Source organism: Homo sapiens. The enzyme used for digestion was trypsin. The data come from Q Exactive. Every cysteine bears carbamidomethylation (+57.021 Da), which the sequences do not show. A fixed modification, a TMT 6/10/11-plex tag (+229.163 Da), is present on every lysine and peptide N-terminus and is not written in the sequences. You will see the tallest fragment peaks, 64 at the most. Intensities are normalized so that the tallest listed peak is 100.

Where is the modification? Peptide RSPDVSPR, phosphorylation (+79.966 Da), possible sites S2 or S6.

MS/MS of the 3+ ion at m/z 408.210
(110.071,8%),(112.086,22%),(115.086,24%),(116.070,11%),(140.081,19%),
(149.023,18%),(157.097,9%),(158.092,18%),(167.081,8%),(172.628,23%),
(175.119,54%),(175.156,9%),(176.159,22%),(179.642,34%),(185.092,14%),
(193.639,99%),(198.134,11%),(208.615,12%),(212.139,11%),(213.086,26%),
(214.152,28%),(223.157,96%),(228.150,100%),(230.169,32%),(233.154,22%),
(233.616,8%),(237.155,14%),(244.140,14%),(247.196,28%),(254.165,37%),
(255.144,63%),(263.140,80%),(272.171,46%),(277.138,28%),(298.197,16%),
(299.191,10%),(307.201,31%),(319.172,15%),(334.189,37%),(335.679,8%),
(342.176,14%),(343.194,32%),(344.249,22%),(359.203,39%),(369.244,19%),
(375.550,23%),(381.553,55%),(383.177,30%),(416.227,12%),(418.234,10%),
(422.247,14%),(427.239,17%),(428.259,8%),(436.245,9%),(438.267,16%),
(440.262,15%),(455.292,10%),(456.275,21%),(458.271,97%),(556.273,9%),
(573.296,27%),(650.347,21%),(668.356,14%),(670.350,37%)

The modification sits at S2, so the peptide is RS(+79.97)PDVSPR. Evidence: y(3) at 359.203, y(4) at 458.271 and y(6) at 670.350. Fits S2. Does not fit S6.

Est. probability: 0.99
Fragment ions:
- y(1) +R, 175.119
- y(2) +P, 272.171
- y(3) +S, 359.203
- y(4) +V, 458.271
- y(5) +D, 573.296
- y(6) +P, 670.350
- y(6)^2, 335.679
- b(1)^2 +R, 193.639
- b(2)^2 +S(+79.97), 277.138
- b(4)^2 +PD, 383.177
- y(1)-NH3, 158.092
- y(2)-NH3, 255.144
- y(3)-NH3, 342.176
- y(4)-H2O, 440.262
- y(5)-NH3, 556.273
- b(2)-H3PO4, 455.292
- b(2)-H3PO4^2, 228.150
- b(4)-H3PO4^2, 334.189
- b(6)-H3PO4^2, 427.239
- precursor-H3PO4^3, 375.550
- SP-CO internal, 157.097
- SP-H2O internal, 167.081
- SP internal, 185.092
- PD internal, 213.086
- imm. R-NH3, 112.086
- whole tag, 230.169